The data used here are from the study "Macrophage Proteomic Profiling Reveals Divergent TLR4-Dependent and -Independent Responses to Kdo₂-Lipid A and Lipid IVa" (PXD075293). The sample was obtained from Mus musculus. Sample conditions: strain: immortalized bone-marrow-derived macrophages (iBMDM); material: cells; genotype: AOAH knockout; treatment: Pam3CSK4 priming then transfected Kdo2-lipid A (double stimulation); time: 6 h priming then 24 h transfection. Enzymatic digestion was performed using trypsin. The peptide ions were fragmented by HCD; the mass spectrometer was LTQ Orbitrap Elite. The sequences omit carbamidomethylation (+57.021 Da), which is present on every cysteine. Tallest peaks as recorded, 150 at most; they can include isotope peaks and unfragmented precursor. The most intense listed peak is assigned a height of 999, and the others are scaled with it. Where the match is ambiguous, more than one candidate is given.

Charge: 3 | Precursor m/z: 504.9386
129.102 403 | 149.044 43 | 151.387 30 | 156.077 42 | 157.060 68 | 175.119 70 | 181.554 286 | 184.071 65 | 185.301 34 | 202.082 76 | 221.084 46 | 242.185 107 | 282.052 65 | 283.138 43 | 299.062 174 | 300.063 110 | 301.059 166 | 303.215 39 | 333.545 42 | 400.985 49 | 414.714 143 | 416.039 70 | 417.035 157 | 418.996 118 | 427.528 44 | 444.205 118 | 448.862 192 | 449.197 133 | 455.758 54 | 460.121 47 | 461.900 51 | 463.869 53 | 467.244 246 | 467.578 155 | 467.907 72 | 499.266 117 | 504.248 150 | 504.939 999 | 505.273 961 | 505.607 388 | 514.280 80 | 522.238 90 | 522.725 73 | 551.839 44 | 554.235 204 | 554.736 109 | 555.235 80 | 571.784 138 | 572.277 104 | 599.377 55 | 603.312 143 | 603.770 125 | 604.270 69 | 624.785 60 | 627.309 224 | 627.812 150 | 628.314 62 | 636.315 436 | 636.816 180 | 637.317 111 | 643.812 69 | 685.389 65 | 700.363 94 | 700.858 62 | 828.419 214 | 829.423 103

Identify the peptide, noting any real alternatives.
LKEDKAPQVDVDR (very strong, 99%)

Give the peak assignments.
175.119 = y1, 603.312 = y5, 828.419 = y7, 414.714 = y7(2+), 514.280 = y9(2+), 636.315 = y11(2+), 700.363 = y12(2+), 467.244 = y12(3+), 242.185 = b2, 685.389 = b6, 455.758 = b8(2+), 627.309 = y11-18(2+), 499.266 = prec-17(3+), 504.939 = prec(3+), 467.578 = y12(3+) iso1, 505.273 = prec(3+) iso1, 505.607 = prec(3+) iso2, 627.812 = y11-18(2+) iso1, 628.314 = y11-18(2+) iso2, 636.816 = y11(2+) iso1, 637.317 = y11(2+) iso2, 829.423 = y7 iso1